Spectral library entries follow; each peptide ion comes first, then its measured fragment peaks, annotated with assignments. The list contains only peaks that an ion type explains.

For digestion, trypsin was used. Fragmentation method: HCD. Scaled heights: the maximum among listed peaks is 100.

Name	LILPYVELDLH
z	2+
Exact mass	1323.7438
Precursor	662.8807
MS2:
    mass=110.0710, height=17 [immonium H]
    mass=136.0754, height=15 [immonium Y]
    mass=156.0764, height=37 [y1+]
    mass=183.1487, height=8 [int. LP-CO]
    mass=199.1799, height=100 [a2+]
    mass=201.1226, height=4 [int. VE-CO]
    mass=211.1438, height=6 [int. LP]
    mass=215.1382, height=3 [int. EL-CO]
    mass=227.1747, height=76 [b2+]
    mass=229.1162, height=4 [int. VE]
    mass=233.1278, height=25 [int. PY-CO]
    mass=235.1429, height=5 [int. YV-CO]
    mass=243.1327, height=3 [int. EL]
    mass=251.1488, height=5 [y2-H2O+]
    mass=261.1228, height=22 [int. PY]
    mass=263.1375, height=3 [int. YV]
    mass=269.1598, height=16 [y2+]
    mass=358.1584, height=3 [int. ELD]
    mass=360.1913, height=5 [int. PYV]
    mass=374.2063, height=2 [int. LPY]
    mass=384.1880, height=4 [y3+]
    mass=457.2265, height=4 [int. VELD]
    mass=489.2339, height=5 [int. PYVE]
    mass=493.2548, height=6 [y8++]
    mass=497.2685, height=4 [y4+]
    mass=608.2965, height=4 [y5-H2O+]
    mass=626.3087, height=5 [y5+]
    mass=717.3424, height=7 [int. PYVELD]
    mass=725.3820, height=10 [y6+]
    mass=888.4397, height=5 [y7+]
    mass=985.4830, height=3 [y8+]
    mass=986.4858, height=3 [y8+ M+1]
Certainty: confident

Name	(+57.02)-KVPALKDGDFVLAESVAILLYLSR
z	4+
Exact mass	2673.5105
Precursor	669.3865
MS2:
    mass=185.1266, height=9 [int. AL]
    mass=186.1218, height=81 [b1+]
    mass=199.1785, height=11 [int. IL-CO]
    mass=201.0847, height=6 [int. AE]
    mass=227.1728, height=12 [int. IL]
    mass=245.1219, height=13 [y2-NH3+]
    mass=249.1567, height=12 [int. LY-CO]
    mass=262.1483, height=30 [y2+]
    mass=267.1787, height=11 [b2-H2O+]
    mass=268.1619, height=20 [b2-NH3+]
    mass=277.1524, height=10 [int. LY]
    mass=282.1787, height=14 [int. PAL]
    mass=285.1892, height=21 [b2+]
    mass=358.2062, height=8 [y3-NH3+]
    mass=375.2322, height=24 [y3+]
    mass=390.2348, height=6 [int. LLY]
    mass=520.2795, height=5 [y4-H2O+]
    mass=521.2712, height=8 [y4-NH3+]
    mass=538.2938, height=100 [y4+]
    mass=564.8022, height=5 [b10++]
    mass=566.3607, height=6 [b5+]
    mass=614.3357, height=13 [b11++]
    mass=633.3646, height=5 [y5-H2O+]
    mass=651.3762, height=90 [y5+]
    mass=706.3944, height=6 [b13++]
    mass=706.8984, height=9 [b13++ M+1]
    mass=764.4597, height=58 [y6+]
    mass=770.9196, height=6 [b14++]
    mass=771.4153, height=7 [b14++ M+1]
    mass=805.4300, height=18 [b15-H2O++]
    mass=814.4379, height=7 [b15++]
    mass=877.5441, height=29 [y7+]
    mass=899.4868, height=6 [b17++]
    mass=948.5784, height=29 [y8+]
Certainty: probable